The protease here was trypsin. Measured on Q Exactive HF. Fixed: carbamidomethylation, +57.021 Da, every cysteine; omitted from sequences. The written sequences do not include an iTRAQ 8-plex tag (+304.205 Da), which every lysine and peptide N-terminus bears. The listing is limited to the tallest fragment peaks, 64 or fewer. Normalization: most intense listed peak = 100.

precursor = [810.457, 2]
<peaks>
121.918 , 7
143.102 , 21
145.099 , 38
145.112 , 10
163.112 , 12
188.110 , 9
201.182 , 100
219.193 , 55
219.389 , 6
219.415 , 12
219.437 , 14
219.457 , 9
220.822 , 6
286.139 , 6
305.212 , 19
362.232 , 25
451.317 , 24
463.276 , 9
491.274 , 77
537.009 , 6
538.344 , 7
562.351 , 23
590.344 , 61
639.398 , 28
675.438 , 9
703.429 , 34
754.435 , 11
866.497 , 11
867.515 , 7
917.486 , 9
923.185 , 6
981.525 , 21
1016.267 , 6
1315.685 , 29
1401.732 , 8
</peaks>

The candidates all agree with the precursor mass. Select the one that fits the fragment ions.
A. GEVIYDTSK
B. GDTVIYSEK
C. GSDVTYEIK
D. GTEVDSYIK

GEVIYDTSK, option A. How many b and y ions does each candidate match? 11 for A, 2 for B, 2 for C and 3 for D.

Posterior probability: 0.99
Peaks accounted for:
whole tag: 305.212
b1: 362.232
y1: 451.317
a2: 463.276
b2: 491.274
y2: 538.344
a3: 562.351
b3: 590.344
y3: 639.398
a4: 675.438
b4: 703.429
y4: 754.435
b5: 866.497
y5: 917.486
b6: 981.525